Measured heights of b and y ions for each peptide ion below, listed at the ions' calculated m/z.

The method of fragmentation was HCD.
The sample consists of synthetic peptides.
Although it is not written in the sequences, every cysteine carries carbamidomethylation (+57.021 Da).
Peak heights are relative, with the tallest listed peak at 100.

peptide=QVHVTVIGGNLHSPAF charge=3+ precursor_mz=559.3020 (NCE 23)
166.086  100 (y1)
228.134  1 (b2)
237.123  4 (y2)
283.158  2 (b5(2+))
332.692  5 (b6(2+))
334.176  3 (y3)
365.193  2 (b3)
389.235  7 (b7(2+))
393.201  2 (y7(2+))
417.745  5 (b8(2+))
421.208  2 (y4)
421.711  4 (y8(2+))
446.256  2 (b9(2+))
450.222  10 (y9(2+))
464.262  4 (b4)
503.277  2 (b10(2+))
506.764  12 (y10(2+))
556.298  1 (y11(2+))
558.267  4 (y5)
565.309  5 (b5)
606.822  1 (y12(2+))
628.349  5 (b12(2+))
664.378  36 (b6)
671.351  3 (y6)
671.865  9 (b13(2+))
720.391  2 (b14(2+))
724.886  1 (y14(2+))
755.910  84 (b15(2+))
777.462  8 (b7)
785.394  3 (y7)
834.483  2 (b8)
842.416  5 (y8)
891.505  1 (b9)
899.437  24 (y9)
1005.548  1 (b10)
1012.521  2 (y10)

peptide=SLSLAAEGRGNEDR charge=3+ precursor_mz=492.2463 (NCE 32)
175.119  9 (y1)
201.123  13 (b2)
288.155  4 (b3)
290.146  7 (y2)
402.191  8 (y7(2+))
419.188  1 (y3)
466.713  2 (y8(2+))
502.231  11 (y9(2+))
533.231  1 (y4)
537.750  31 (y10(2+))
590.253  2 (y5)
594.292  17 (y11(2+))
637.808  100 (y12(2+))
694.350  1 (y13(2+))
1003.455  1 (y9)

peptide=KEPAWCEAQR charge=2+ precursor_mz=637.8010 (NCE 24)
175.119  2 (y1)
258.145  11 (b2)
374.215  4 (y3)
425.187  1 (y6(2+))
426.235  1 (b4)
503.257  3 (y4)
509.232  100 (y8(2+))
573.753  10 (y9(2+))
612.314  3 (b5)
663.288  12 (y5)
849.367  10 (y6)
920.404  6 (y7)
1017.457  94 (y8)
1100.483  1 (b9)
1146.500  12 (y9)

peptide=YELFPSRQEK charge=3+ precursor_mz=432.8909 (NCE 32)
147.113  6 (y1)
276.155  1 (y2)
293.113  19 (b2)
324.177  2 (y5(2+))
372.704  88 (y6(2+))
404.214  1 (y3)
406.197  2 (b3)
446.238  31 (y7(2+))
502.780  7 (y8(2+))
560.315  2 (y4)
567.301  5 (y9(2+))
647.347  14 (y5)
744.400  100 (y6)
891.468  12 (y7)

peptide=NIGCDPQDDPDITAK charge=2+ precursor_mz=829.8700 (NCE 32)
147.113  16 (y1)
218.150  14 (y2)
228.134  69 (b2)
285.156  13 (b3)
319.198  35 (y3)
432.282  18 (y4)
550.267  50 (y10(2+))
560.213  11 (b5)
607.780  6 (y11(2+))
644.361  100 (y6)
759.388  27 (y7)
874.415  23 (y8)
1002.474  6 (y9)
1099.527  87 (y10)
1214.554  17 (y11)
1374.584  8 (y12)
1431.606  19 (y13)

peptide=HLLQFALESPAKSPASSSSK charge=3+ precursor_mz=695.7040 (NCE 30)
147.113  14 (y1)
234.145  12 (y2)
251.150  100 (b2)
320.184  4 (b5(2+))
321.177  7 (y3)
332.169  1 (y7(2+))
355.703  17 (b6(2+))
364.234  15 (b3)
375.685  2 (y8(2+))
408.209  7 (y4)
412.245  6 (b7(2+))
439.733  7 (y9(2+))
475.251  3 (y10(2+))
476.766  6 (b8(2+))
492.293  15 (b4)
495.241  7 (y5)
520.282  4 (b9(2+))
523.777  38 (y11(2+))
566.278  3 (y6)
567.293  41 (y12(2+))
631.815  8 (y13(2+))
639.361  17 (b5)
663.331  43 (y7)
688.357  9 (y14(2+))
710.398  33 (b6)
711.891  6 (b13(2+))
723.875  11 (y15(2+))
750.363  43 (y8)
797.410  19 (y16(2+))
823.482  20 (b7)
839.452  3 (b16(2+))
861.439  18 (y17(2+))
878.458  15 (y9)
917.981  66 (y18(2+))
926.484  3 (b18(2+))
949.495  10 (y10)
952.525  19 (b8)
974.523  20 (y19(2+))
1039.557  13 (b9)
1046.548  32 (y11)
1133.580  16 (y12)
1207.647  6 (b11)
1262.622  9 (y13)
1375.706  3 (y14)
1446.743  2 (y15)

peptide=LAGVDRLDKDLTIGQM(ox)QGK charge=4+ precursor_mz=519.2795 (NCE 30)
147.113  8 (y1)
185.128  30 (b2)
204.134  5 (y2)
242.150  4 (b3)
332.193  4 (y3)
332.658  2 (y6(2+))
341.218  2 (b4)
389.200  7 (y7(2+))
439.724  2 (y8(2+))
456.245  2 (b5)
479.228  9 (y4)
540.291  4 (y14(3+))
542.293  11 (b10(2+))
607.287  7 (y5)
611.656  4 (y16(3+))
612.346  3 (b6)
630.663  93 (y17(3+))
649.359  18 (b12(2+))
654.342  100 (y18(3+))
664.308  62 (y6)
777.392  24 (y7)
878.440  14 (y8)
1083.579  2 (b10)

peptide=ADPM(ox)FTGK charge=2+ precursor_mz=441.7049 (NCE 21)
147.113  1 (y1)
187.071  18 (b2)
204.134  1 (y2)
305.182  1 (y3)
348.673  100 (y6(2+))
406.186  3 (y7(2+))
431.159  1 (b4)
452.250  1 (y4)
599.286  1 (y5)
679.276  1 (b6)
696.339  35 (y6)
811.365  1 (y7)

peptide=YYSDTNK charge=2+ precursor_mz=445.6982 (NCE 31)
147.113  58 (y1)
261.156  95 (y2)
362.203  34 (y3)
477.230  12 (y4)
564.262  100 (y5)
727.326  49 (y6)

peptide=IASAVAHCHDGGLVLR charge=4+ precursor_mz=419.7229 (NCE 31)
175.119  19 (y1)
185.128  15 (b2)
288.203  15 (y2)
387.271  22 (y3)
388.529  8 (y10(3+))
412.208  6 (y11(3+))
433.746  8 (y8(2+))
445.231  25 (y12(3+))
468.910  20 (y13(3+))
497.921  33 (y14(3+))
500.355  6 (y4)
501.258  7 (b15(3+))
513.761  30 (y9(2+))
521.600  14 (y15(3+))
557.377  9 (y5)
582.291  58 (y10(2+))
588.764  6 (b12(2+))
614.398  46 (y6)
617.809  100 (y11(2+))
667.343  63 (y12(2+))
702.862  45 (y13(2+))
729.425  33 (y7)
746.378  23 (y14(2+))
866.484  27 (y8)
1026.515  20 (y9)